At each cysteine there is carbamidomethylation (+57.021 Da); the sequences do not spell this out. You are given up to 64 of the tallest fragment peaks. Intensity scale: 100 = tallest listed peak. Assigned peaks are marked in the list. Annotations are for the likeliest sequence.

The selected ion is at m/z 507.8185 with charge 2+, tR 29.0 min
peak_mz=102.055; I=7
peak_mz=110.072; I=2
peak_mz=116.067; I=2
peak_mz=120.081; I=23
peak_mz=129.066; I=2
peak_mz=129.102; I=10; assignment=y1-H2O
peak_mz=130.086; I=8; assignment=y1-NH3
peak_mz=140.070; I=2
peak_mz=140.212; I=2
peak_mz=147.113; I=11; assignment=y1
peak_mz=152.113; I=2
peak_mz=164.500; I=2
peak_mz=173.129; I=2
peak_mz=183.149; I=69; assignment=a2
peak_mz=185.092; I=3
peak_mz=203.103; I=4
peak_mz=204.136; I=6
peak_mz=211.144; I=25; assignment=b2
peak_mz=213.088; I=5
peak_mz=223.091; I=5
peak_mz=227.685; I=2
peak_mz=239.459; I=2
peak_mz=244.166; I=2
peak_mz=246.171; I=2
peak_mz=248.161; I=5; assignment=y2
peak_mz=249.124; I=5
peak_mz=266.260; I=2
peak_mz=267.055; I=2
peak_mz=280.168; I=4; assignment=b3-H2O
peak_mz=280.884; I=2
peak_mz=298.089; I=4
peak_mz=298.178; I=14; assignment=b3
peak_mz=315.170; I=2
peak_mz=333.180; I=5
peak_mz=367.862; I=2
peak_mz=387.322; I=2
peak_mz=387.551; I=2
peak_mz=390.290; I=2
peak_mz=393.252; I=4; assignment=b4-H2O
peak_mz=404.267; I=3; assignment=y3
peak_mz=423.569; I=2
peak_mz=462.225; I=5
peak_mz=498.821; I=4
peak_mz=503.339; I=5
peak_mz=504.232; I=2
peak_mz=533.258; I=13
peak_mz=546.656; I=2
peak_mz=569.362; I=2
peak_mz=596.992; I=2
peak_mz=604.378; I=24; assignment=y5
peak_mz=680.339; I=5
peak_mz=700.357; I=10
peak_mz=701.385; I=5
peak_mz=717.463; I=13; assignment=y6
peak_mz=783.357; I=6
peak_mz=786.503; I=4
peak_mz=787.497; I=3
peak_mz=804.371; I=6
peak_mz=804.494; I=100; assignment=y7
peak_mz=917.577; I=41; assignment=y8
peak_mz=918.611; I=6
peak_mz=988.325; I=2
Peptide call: PLSITVRTK
Match probability: 0.99
Also possible: none
Molecular formula: C45H83N13O13 | Theoretical neutral mass: 1013.6233 Da | Explained intensity: 64% | Protein match: Complement C3 (C3, P01024) | Taxon: Homo sapiens | Stretches of unproven order: T5-V6

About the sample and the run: The biological source of the sample is Homo sapiens. For digestion, trypsin was used. Fragmentation mode: HCD.